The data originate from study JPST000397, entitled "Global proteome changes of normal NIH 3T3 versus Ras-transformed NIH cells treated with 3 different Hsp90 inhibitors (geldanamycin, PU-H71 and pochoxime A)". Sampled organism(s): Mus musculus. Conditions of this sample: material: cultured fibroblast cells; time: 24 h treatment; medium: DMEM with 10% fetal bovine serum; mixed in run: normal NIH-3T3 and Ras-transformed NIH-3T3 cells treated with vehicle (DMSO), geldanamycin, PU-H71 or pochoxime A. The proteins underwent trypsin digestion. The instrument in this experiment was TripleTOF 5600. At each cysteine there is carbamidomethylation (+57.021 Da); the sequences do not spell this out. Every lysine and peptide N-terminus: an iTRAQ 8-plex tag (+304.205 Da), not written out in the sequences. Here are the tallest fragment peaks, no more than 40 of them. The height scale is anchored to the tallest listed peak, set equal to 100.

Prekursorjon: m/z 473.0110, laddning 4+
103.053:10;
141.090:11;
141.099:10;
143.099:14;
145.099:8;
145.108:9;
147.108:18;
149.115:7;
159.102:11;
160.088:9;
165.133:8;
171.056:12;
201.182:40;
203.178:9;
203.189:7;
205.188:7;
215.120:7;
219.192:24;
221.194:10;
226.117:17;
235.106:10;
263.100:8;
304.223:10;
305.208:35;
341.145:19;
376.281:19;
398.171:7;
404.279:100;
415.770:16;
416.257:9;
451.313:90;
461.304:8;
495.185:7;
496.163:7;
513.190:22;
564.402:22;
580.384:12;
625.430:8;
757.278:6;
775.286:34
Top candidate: VPQDGDFDFLK
How sure: high
Alternative assignments: nothing close
Elemental formula: C73[13C]14H133N19[15N]2O25
Theoretical neutral mass: 1888.0192 Da
Bonds covered: 3 of 10
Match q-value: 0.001
Protein match: Serine/threonine-protein kinase 3 (Stk3, Q9JI10)
Residues whose order the peaks leave open: P2-F9
Marked peaks:
451.313: y1
564.402: y2
404.279: b1
376.281: a1
341.145: internal-PQD
513.190: internal-PQDGD